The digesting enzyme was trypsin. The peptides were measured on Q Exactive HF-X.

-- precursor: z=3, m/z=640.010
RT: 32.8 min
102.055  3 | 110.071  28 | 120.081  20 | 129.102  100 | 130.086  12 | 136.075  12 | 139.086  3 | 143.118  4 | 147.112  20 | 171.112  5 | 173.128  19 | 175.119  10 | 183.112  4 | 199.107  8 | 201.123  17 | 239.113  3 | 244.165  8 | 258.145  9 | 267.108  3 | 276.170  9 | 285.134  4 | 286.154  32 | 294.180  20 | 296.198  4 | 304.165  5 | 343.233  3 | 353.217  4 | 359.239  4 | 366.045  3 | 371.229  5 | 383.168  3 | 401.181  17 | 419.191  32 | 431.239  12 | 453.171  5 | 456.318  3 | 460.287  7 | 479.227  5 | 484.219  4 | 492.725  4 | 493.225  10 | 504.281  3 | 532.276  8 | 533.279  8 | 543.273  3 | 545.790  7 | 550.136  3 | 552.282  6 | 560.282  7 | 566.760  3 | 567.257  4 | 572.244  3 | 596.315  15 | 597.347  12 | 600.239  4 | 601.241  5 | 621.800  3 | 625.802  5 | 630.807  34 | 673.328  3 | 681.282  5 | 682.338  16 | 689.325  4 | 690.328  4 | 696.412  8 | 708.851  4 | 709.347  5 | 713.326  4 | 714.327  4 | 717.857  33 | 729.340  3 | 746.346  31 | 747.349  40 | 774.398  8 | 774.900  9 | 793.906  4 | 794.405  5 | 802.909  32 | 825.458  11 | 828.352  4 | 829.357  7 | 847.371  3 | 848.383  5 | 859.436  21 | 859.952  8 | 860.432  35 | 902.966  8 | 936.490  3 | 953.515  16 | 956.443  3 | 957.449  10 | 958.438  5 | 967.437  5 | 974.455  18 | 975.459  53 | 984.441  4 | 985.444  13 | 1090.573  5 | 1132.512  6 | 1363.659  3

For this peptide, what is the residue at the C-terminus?
Arginine, i.e. R.

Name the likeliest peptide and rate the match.
  LSLGLAGDTHQEVHTALR - 0.99

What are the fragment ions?
717.857: y13 2+, 802.909: y15 2+, 110.071: immonium H, 173.128: a2, 201.123: b2, 682.338: y12 2+, 953.515: y8, 596.315: y10 2+, 597.347: y5, 825.458: y7, 175.119: y1, 258.145: internal SLG, 774.900: y14 2+ iso1, 902.966: y17 2+, 774.398: y14 2+, 696.412: y6, 545.790: y9 2+, 460.287: y4, 1090.573: y9, 709.347: y13-NH3 2+, 371.229: b4, 794.405: y15-H2O 2+ iso1, 296.198: b3-H2O, 793.906: y15-H2O 2+, 353.217: b4-H2O, 708.851: y13-H2O 2+, 359.239: y3, 183.112: b2-H2O, 102.055: immonium E, 343.233: a4, 1363.659: y12, 936.490: y8-NH3, 673.328: y12-H2O 2+

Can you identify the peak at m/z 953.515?
The m/z 953.515 peak is y8, meaning the last 8 residues (QEVHTALR), charge 1+.

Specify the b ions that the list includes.
b2 and b4.

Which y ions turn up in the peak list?
y1, y3, y4, y5, y6, y7, y8, y9, y10, y12, y13, y14, y15 and y17.

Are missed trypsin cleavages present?
Zero.